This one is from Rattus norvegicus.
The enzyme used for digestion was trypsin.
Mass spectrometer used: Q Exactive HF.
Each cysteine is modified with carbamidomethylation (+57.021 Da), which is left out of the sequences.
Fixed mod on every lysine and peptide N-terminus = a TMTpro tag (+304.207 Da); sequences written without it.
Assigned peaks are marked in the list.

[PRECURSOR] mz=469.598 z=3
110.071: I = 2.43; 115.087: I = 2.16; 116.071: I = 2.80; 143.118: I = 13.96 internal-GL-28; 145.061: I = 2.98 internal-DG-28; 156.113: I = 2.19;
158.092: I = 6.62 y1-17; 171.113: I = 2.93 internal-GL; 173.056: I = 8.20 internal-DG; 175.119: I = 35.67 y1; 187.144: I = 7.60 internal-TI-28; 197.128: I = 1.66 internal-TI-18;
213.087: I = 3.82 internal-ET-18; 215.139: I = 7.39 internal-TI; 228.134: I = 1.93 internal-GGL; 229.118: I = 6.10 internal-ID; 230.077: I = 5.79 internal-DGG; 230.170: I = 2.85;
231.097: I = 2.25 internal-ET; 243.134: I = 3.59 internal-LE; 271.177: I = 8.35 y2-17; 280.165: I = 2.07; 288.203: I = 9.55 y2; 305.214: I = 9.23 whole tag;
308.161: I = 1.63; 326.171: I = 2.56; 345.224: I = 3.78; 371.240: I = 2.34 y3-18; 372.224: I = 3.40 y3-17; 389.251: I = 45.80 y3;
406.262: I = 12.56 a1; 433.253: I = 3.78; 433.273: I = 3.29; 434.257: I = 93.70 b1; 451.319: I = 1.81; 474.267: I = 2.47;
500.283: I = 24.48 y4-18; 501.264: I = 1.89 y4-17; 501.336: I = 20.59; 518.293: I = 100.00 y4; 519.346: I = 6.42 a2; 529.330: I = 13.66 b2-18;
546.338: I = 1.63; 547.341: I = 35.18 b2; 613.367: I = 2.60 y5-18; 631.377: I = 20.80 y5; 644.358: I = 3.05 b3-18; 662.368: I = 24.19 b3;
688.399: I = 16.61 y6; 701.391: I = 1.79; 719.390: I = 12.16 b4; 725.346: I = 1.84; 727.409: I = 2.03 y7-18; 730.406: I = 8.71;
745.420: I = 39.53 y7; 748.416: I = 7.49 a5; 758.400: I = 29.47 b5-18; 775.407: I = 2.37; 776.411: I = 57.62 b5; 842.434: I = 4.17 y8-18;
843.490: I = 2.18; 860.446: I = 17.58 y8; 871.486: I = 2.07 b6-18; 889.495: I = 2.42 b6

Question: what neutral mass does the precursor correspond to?
Taking the proton mass 1.00728 off the m/z and then multiplying by 3 gives 1405.772 Da.

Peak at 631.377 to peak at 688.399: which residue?
The separation is 57.022, consistent with glycine (G) at residue mass 57.021.

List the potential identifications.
{"EIDGGLETIR": 0.99}

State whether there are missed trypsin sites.
Missed sites: 0.

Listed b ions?
b1, b2, b3, b4, b5 and b6.